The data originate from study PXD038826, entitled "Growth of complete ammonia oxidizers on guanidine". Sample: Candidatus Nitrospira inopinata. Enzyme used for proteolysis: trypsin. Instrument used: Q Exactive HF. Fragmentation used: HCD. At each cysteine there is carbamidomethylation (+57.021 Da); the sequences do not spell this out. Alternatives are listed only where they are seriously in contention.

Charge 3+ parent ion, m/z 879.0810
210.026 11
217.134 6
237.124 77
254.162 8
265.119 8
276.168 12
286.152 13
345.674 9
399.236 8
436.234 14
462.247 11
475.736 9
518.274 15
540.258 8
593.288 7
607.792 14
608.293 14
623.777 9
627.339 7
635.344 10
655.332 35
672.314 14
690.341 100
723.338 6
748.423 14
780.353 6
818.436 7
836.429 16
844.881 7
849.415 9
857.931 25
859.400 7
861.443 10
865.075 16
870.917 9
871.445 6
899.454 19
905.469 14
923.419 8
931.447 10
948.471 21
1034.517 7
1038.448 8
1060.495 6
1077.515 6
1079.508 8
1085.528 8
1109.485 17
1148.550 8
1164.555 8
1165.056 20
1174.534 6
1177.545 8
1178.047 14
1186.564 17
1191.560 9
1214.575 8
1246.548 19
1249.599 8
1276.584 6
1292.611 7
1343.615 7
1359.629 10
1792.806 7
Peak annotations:
276.168	y2
462.247	y3
593.288	y4
690.341	y5
345.674	y5^2+
861.443	y6
948.471	y7
1077.515	y8
1191.560	y9
1292.611	y10
265.119	b2
518.274	b4
655.332	b5
899.454	b7
1085.528	b8
1214.575	b9
607.792	b9^2+
1343.615	b10
672.314	b10^2+
931.447	y7-NH3
1060.495	y8-NH3
1174.534	y9-NH3
1177.545	y18-NH3^2+
237.124	a2
627.339	a5
254.162	int(PR)
635.344	int(PRHPF)
608.293	b9^2+ isotope
1178.047	y18-NH3^2+ isotope
Top hit: TYPRHPFWEETNESK(carb)PMWTR, fairly high, 90%
Mods: carbamylation on K15; Elemental formula: C119H167N33O34S; Calculated monoisotopic mass: 2634.2074 Da; Intensity explained: 56%; Backbone bonds with an ion: 15 of 19; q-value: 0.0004; From protein: Nitrite oxidoreductase, alpha subunit (nxrA, A0A0S4KRS1); Organism: Candidatus Nitrospira; Neutral mass: 2634.221 Da